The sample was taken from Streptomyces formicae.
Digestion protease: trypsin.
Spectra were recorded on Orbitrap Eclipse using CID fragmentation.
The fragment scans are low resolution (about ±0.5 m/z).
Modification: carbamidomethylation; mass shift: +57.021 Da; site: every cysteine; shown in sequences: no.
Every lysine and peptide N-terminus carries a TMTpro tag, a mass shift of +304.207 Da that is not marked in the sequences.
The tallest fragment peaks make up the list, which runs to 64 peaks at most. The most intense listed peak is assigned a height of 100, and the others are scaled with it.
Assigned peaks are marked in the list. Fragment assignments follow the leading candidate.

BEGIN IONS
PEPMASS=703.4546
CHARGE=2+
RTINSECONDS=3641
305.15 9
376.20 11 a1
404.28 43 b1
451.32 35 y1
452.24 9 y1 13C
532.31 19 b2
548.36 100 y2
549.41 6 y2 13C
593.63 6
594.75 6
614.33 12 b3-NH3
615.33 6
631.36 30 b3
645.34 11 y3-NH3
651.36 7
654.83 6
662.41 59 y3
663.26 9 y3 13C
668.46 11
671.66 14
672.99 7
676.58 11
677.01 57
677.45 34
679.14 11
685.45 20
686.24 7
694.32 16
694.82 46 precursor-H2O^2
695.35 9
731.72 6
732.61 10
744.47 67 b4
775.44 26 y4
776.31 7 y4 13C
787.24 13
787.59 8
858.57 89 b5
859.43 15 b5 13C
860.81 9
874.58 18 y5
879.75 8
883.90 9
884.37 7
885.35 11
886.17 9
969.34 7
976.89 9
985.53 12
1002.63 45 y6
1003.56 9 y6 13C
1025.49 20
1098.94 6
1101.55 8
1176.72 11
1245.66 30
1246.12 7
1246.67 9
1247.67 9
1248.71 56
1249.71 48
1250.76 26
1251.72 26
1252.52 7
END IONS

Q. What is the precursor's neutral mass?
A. The m/z less the proton mass (1.00728), all multiplied by 2, is 1404.895 Da.

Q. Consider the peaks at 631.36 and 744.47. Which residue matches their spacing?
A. The peaks are 113.11 apart, matching leucine or isoleucine (L/I) with residue mass 113.08.

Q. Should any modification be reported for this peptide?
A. No, nothing to report.

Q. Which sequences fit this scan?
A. VQVINPK (confidence 99%)

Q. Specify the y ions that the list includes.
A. y1, y2, y3, y4, y5 and y6.